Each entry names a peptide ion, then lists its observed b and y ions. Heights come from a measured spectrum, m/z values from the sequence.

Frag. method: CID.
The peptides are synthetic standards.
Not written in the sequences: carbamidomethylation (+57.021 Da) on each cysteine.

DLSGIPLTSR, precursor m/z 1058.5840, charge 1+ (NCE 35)
573.336 [6] "y5" / 686.420 [2] "y6" / 743.441 [3] "y7" / 830.473 [4] "y8" / 943.557 [100] "y9"

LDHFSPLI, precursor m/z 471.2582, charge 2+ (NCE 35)
229.118 [5] "b2" / 245.186 [7] "y2" / 257.126 [2] "b4++" / 342.239 [14] "y3" / 349.169 [8] "b6++" / 357.203 [6] "y6++"
366.177 [2] "b3" / 405.711 [73] "b7++" / 414.716 [37] "y7++" / 429.271 [6] "y4" / 513.246 [2] "b4" / 576.339 [2] "y5"
600.278 [16] "b5" / 697.330 [14] "b6" / 713.398 [2] "y6" / 810.414 [100] "b7" / 828.425 [4] "y7"

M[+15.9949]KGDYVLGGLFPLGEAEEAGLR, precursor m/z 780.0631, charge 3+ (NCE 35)
288.203 [2] "y2" / 345.224 [4] "y3" / 416.262 [6] "y4" / 440.715 [2] "b8++" / 469.226 [8] "b9++" / 525.768 [19] "b10++"
545.304 [8] "y5" / 571.296 [100] "y11++" / 599.302 [43] "b11++" / 611.249 [2] "b5" / 644.830 [25] "y12++" / 647.829 [7] "b12++"
674.347 [14] "y6" / 701.372 [2] "y13++" / 704.371 [20] "b13++" / 710.318 [7] "b6" / 729.883 [3] "y14++" / 732.881 [8] "b14++"
745.384 [15] "y7" / 758.394 [25] "y15++" / 797.403 [8] "b15++" / 814.936 [8] "y16++" / 823.402 [10] "b7" / 832.921 [7] "b16++"
864.470 [2] "y17++" / 874.427 [10] "y8" / 880.423 [4] "b8" / 897.443 [10] "b17++" / 931.448 [29] "y9" / 937.445 [16] "b9"
946.002 [1] "y18++" / 961.964 [12] "b18++" / 997.482 [16] "b19++" / 1025.993 [6] "b20++" / 1032.026 [2] "y20++" / 1044.532 [7] "y10"
1050.529 [27] "b10" / 1082.535 [11] "b21++" / 1141.585 [90] "y11" / 1197.597 [35] "b11" / 1288.653 [11] "y12"

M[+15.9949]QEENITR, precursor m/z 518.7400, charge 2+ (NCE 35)
175.119 [8] "y1" / 276.167 [61] "y2" / 389.251 [13] "y3" / 405.144 [20] "b3" / 445.222 [2] "y7++" / 503.294 [26] "y4"
534.186 [5] "b4" / 632.336 [61] "y5" / 648.229 [5] "b5" / 761.379 [100] "y6" / 862.361 [5] "b7" / 889.437 [8] "y7"

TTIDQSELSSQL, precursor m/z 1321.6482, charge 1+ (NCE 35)
547.309 [5] "y5" / 559.272 [3] "b5" / 646.304 [4] "b6" / 676.351 [10] "y6" / 763.383 [8] "y7" / 775.347 [21] "b7"
888.431 [58] "b8" / 891.442 [7] "y8" / 975.463 [29] "b9" / 1006.469 [10] "y9" / 1062.495 [19] "b10" / 1119.553 [11] "y10"
1190.554 [100] "b11"

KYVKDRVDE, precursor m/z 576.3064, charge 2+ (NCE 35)
263.087 [7] "y2" / 292.166 [10] "b2" / 381.193 [10] "y6++" / 391.234 [14] "b3" / 395.732 [3] "b6++" / 430.727 [10] "y7++"
445.266 [17] "b7++" / 502.780 [82] "b8++" / 512.259 [100] "y8++" / 518.257 [28] "y4" / 519.329 [22] "b4" / 633.284 [32] "y5"
634.356 [10] "b5" / 761.379 [57] "y6" / 790.457 [2] "b6" / 860.447 [59] "y7" / 889.525 [2] "b7" / 1023.511 [59] "y8"

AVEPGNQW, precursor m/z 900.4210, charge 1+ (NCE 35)
397.208 [5] "b4" / 568.273 [3] "b6" / 601.273 [100] "y5" / 696.331 [17] "b7" / 730.315 [14] "y6"

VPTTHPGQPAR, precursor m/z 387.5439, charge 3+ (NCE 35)
197.128 [9] "b2" / 313.174 [77] "y6++" / 343.209 [9] "y3" / 381.704 [6] "y7++" / 409.711 [3] "b8++" / 432.228 [3] "y8++"
471.267 [3] "y4" / 482.752 [66] "y9++" / 531.278 [100] "y10++" / 536.283 [14] "b5" / 625.342 [6] "y6"

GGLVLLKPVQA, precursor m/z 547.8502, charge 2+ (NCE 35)
218.114 [8] "y2" / 228.134 [14] "b3" / 317.182 [1] "y3" / 327.203 [30] "b4" / 328.211 [4] "y6++" / 341.237 [5] "b7++"
384.753 [2] "y7++" / 389.763 [2] "b8++" / 414.235 [52] "y4" / 434.287 [12] "y8++" / 439.297 [8] "b9++" / 440.287 [64] "b5"
490.829 [17] "y9++" / 503.326 [100] "b10++" / 519.340 [55] "y10++" / 542.330 [23] "y5" / 553.371 [31] "b6" / 655.414 [71] "y6"
681.466 [62] "b7" / 768.498 [62] "y7" / 778.519 [2] "b8" / 867.566 [11] "y8" / 877.587 [66] "b9" / 1005.646 [1] "b10"
1037.672 [2] "y10"

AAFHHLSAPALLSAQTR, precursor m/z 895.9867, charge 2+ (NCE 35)
404.225 [3] "y3" / 427.209 [12] "b4" / 475.262 [3] "y4" / 562.294 [10] "y5" / 564.268 [25] "b5" / 675.378 [9] "y6"
677.352 [42] "b6" / 682.886 [15] "y13++" / 751.415 [26] "y14++" / 764.384 [13] "b7" / 788.462 [4] "y7" / 808.931 [3] "b16++"
824.950 [9] "y15++" / 835.421 [30] "b8" / 859.500 [3] "y8" / 860.468 [4] "y16++" / 956.552 [81] "y9" / 1003.511 [2] "b10"
1027.589 [31] "y10" / 1114.621 [100] "y11" / 1116.595 [21] "b11" / 1227.706 [60] "y12" / 1229.679 [18] "b12" / 1316.711 [1] "b13"
1364.765 [37] "y13"

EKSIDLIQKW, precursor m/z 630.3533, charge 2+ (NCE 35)
205.097 [17] "y1" / 258.145 [7] "b2" / 333.192 [12] "y2" / 344.213 [2] "y5++" / 345.177 [2] "b3" / 400.232 [2] "b7++"
401.727 [1] "y6++" / 458.261 [7] "b4" / 461.251 [10] "y3" / 464.261 [4] "b8++" / 501.785 [4] "y8++" / 528.308 [100] "b9++"
565.832 [11] "y9++" / 573.288 [32] "b5" / 574.335 [27] "y4" / 686.372 [4] "b6" / 687.419 [21] "y5" / 799.456 [9] "b7"
802.446 [17] "y6" / 915.530 [6] "y7" / 927.515 [11] "b8" / 1002.562 [27] "y8" / 1055.609 [21] "b9" / 1130.657 [14] "y9"

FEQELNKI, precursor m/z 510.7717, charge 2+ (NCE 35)
260.197 [15] "y2" / 277.118 [61] "b2" / 308.687 [6] "y5++" / 372.716 [13] "y6++" / 374.240 [28] "y3" / 405.177 [20] "b3"
437.237 [22] "y7++" / 445.224 [28] "b7++" / 487.324 [63] "y4" / 534.219 [22] "b4" / 616.366 [30] "y5" / 647.304 [41] "b5"
744.425 [100] "y6" / 761.346 [35] "b6" / 873.468 [9] "y7" / 889.441 [39] "b7"

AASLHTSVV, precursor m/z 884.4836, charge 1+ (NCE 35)
480.257 [14] "b5" / 542.293 [11] "y5" / 581.304 [27] "b6" / 655.377 [3] "y6" / 668.336 [21] "b7" / 742.409 [4] "y7"
767.405 [100] "b8" / 813.446 [1] "y8"

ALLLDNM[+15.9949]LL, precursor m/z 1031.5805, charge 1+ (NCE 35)
392.221 [5] "y3" / 411.297 [2] "b4" / 506.264 [11] "y4" / 526.324 [2] "b5" / 621.291 [63] "y5" / 640.366 [11] "b6"
734.375 [100] "y6" / 787.402 [46] "b7" / 847.459 [89] "y7" / 900.486 [92] "b8"